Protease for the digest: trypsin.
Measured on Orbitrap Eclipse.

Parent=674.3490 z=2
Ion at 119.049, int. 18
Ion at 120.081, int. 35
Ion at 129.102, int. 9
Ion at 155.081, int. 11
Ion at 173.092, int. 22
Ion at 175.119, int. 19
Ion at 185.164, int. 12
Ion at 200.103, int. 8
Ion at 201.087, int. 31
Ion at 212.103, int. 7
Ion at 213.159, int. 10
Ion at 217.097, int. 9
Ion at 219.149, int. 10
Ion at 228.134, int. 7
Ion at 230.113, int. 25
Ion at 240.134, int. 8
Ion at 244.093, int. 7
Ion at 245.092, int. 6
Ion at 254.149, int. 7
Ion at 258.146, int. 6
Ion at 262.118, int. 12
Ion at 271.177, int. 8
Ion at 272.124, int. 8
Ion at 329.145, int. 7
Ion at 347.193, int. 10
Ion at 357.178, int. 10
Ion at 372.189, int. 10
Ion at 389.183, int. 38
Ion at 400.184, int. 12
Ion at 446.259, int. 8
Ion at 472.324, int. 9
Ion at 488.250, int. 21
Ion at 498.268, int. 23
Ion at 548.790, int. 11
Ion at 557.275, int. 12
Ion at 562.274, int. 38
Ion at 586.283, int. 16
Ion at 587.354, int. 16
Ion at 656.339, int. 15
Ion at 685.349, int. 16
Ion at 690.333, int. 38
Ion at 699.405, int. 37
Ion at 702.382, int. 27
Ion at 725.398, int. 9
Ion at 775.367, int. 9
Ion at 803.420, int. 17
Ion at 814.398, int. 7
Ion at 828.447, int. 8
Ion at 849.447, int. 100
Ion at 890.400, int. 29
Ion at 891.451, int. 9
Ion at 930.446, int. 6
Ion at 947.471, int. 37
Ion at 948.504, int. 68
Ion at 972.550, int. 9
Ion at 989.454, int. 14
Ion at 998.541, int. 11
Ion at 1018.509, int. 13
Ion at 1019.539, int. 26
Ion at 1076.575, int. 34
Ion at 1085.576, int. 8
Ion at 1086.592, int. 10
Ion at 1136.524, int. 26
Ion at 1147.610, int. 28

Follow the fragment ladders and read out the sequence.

At charge 2+, a precursor m/z of 674.3490 gives a neutral mass of 1346.683 Da.

y series read C-terminus first; origin at water plus a proton (19.018):
y1 175.119: +156.101 = R
y(n) 472.324: +297.205 = a gap, left open
y(n) 587.354: +115.030 = D
y(n) 702.382: +115.028 = D
y(n) 849.447: +147.065 = F
y(n) 948.504: +99.057 = V
y(n) 1076.575: +128.071 = a gap consistent with Q, or A + G
y(n) 1147.610: +71.035 = A
From the last y ion to the intact peptide (MH+): 200.08 = a gap consistent with A + E

With a proton (1.007) as the starting point, the b ladder from the N-terminus reads:
b2 201.087: +200.080 = a gap consistent with A + E
b3 272.124: +71.037 = A
b4 329.145: +57.021 = G
b5 400.184: +71.039 = A

Partial sequence: (200.080 Da)AGAVFDD(297.205 Da)R.

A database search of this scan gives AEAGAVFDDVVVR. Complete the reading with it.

AE accounts for the 200.080 gap (calc. 200.080).
VVV accounts for the 297.205 gap (calc. 297.205).
The whole peptide comes to 1346.683 Da, against 1346.683 measured.

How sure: near certain
Peak labels: {"849.447": "y7", "948.504": "y8", "120.081": "immonium F", "1076.575": "y10", "201.087": "b2", "1147.610": "y11", "702.382": "y6", "173.092": "a2", "175.119": "y1", "685.349": "y6-NH3", "587.354": "y5", "400.184": "b5", "372.189": "a5", "472.324": "y4", "200.103": "internal-AGA", "272.124": "b3", "329.145": "b4", "228.134": "internal-GAV"}